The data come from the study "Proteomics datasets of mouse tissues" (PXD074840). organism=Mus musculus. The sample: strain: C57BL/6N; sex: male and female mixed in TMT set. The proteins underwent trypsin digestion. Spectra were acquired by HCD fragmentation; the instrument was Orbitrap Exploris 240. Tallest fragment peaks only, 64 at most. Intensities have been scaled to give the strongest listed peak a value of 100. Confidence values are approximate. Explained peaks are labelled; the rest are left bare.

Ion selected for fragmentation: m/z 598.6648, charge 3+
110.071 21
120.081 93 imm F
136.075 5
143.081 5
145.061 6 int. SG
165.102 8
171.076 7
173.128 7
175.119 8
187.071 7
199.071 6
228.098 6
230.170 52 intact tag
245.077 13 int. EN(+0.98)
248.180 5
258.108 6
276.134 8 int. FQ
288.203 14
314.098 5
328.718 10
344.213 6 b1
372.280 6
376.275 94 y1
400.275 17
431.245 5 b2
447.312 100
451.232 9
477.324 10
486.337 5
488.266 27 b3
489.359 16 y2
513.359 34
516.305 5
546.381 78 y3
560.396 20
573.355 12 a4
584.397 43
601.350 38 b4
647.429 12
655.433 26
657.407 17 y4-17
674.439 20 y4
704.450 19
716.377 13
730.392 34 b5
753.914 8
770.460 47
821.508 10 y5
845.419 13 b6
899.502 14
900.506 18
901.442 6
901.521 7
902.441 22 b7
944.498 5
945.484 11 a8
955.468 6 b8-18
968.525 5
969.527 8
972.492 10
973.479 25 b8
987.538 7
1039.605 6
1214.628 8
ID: (+229.16)-NSGIEN(+0.98)GAFQGLK(+229.16), confident
Modifications: a TMT 6/10/11-plex tag on the N-terminus, deamidation on N6 and a TMT 6/10/11-plex tag on K13; Calculated mass: 1792.9725 Da; Error: +0.0 ppm; Explained intensity: 51%; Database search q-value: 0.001; From protein: Decorin (Dcn, P28654); Position in protein: 183-195; Organism: Mus musculus; Precursor neutral mass: 1792.973 Da; Stretches of unproven order: none